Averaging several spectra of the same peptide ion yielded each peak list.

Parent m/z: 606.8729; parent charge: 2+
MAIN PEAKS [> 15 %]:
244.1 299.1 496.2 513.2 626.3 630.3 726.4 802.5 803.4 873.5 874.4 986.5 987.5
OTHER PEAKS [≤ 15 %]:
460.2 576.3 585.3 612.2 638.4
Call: IIIANLTMVPK, probability 99%
Modifications: none
Cleavages seen: 5 of 10
Stretches of unproven order: N5-L6, T7-V9, P10-K11
Ions assigned: 244.1 y2 | 802.5 y7 | 873.5 y8 | 986.5 y9 | 638.4 b6 | 803.4 y7 13C | 874.4 y8 13C | 987.5 y9 13C

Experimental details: The sample analysed here came from Zea mays. Fragmentation method: HCD. The fragment scans are low resolution (about ±0.5 m/z).